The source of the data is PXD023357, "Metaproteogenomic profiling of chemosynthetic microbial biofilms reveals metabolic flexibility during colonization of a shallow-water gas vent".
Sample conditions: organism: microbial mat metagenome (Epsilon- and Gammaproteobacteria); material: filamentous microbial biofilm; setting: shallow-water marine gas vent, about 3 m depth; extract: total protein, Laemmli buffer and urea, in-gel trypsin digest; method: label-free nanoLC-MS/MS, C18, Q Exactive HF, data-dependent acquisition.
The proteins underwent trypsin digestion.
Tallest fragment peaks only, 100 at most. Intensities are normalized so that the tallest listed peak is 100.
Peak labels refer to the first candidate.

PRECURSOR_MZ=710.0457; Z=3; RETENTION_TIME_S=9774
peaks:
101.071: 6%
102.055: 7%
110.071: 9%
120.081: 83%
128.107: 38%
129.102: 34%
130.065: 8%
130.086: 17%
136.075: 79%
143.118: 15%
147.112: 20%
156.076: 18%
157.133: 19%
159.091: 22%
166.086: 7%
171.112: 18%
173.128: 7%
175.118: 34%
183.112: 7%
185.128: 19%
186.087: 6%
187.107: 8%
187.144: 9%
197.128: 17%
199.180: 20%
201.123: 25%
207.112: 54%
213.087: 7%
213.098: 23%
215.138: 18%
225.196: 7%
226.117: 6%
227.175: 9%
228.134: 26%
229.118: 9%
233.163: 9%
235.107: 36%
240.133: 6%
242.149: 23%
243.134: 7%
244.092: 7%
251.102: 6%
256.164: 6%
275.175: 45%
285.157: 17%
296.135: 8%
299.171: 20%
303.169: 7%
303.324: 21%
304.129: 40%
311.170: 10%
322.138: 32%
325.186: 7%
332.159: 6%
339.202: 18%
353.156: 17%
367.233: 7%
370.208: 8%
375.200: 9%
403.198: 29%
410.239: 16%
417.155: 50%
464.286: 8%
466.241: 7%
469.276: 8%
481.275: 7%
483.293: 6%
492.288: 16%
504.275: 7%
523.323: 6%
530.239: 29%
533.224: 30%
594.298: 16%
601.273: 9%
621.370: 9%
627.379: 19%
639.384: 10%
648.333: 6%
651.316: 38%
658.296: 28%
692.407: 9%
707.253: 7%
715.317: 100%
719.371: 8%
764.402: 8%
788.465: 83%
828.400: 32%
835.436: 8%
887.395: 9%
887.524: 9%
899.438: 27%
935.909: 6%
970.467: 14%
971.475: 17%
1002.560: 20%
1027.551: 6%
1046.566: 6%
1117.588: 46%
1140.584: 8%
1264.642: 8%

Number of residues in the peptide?
A total of 24 residues.

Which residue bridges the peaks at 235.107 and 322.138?
Peak-to-peak difference 87.031; matches serine (S), residue mass 87.032.

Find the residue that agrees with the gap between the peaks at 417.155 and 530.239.
Peak-to-peak difference 113.084; matches leucine or isoleucine (L/I), residue mass 113.084.

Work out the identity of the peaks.
156.076 [y1 +H] | 213.098 [y2 +G] | 417.155 [y4 +GM[+15.9949]] | 530.239 [y5 +I] | 601.273 [y6 +A] | 658.296 [y7 +G] | 715.317 [y8 +G] | 828.400 [y9 +L] | 899.438 [y10 +A] | 970.467 [y11 +A] | 1140.584 [y13 +GL] | 235.107 [b2 +AY] | 322.138 [b3 +S] | 719.371 [b8] | 296.135 [y3-CH4SO] | 353.156 [y4-CH4SO] | 466.241 [y5-CH4SO] | 594.298 [y7-CH4SO] | 651.316 [y8-CH4SO] | 764.402 [y9-CH4SO] | 835.436 [y10-CH4SO] | 304.129 [b3-H2O] | 403.198 [b4-H2O] | 1027.551 [b12-H2O] | 207.112 [a2] | 186.087 [int(GGA)] | 228.134 [int(AGV)] | 242.149 [int(VAA)] | 256.164 [int(LAA)] | 285.157 [int(AGVG)] | 299.171 [int(VAAG)] | 110.071 [Imm-H] | 136.075 [Imm-Y] | 971.475 [y11 13C]

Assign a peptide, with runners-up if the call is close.
AYSVVAAGVGLGLAALGGAIGM[+15.9949]GH
How sure: 0.99

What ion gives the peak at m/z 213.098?
The ion y2 accounts for m/z 213.098: the last 2 residues (GH), charge 1+.